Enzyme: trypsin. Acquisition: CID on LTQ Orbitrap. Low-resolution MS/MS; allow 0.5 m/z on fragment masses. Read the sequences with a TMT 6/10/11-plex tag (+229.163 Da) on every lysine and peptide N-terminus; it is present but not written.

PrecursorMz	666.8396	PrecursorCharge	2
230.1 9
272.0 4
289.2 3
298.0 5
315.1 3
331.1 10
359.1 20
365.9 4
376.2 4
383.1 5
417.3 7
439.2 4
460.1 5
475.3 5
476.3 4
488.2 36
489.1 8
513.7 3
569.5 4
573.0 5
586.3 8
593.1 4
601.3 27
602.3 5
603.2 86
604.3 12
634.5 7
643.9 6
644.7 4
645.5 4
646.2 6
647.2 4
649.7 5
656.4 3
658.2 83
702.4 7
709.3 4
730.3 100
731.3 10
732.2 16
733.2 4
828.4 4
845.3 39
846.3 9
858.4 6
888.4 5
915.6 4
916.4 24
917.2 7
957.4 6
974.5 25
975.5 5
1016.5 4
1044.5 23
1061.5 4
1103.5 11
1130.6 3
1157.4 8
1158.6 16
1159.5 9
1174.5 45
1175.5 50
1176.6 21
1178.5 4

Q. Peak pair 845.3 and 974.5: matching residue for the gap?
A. The interval measures 129.2 and matches glutamate (E), residue mass 129.0.

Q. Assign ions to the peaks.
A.
  289.2 y2
  417.3 y3
  603.2 y4
  732.2 y5
  845.3 y6
  974.5 y7
  359.1 b1
  488.2 b2
  601.3 b3
  730.3 b4
  916.4 b5
  1044.5 b6
  1158.6 b7
  272.0 y2-NH3
  586.3 y4-NH3
  828.4 y6-NH3
  957.4 y7-NH3
  331.1 a1
  702.4 a4
  1016.5 a6
  1130.6 a7
  658.2 prec-H2O 2+
  489.1 b2 M+1
  602.3 b3 M+1
  604.3 y4 M+1
  731.3 b4 M+1
  733.2 y5 M+1
  846.3 y6 M+1
  917.2 b5 M+1
  975.5 y7 M+1
  1159.5 b7 M+1

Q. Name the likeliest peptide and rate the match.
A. EELEWQNR, firm

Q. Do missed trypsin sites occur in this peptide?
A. No, none.

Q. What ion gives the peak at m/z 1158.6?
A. The signal at m/z 1158.6 is annotated b7: the first 7 residues (EELEWQN), charge 1+.

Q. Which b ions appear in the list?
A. b1, b2, b3, b4, b5, b6 and b7.

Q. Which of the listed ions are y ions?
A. y2, y3, y4, y5, y6 and y7.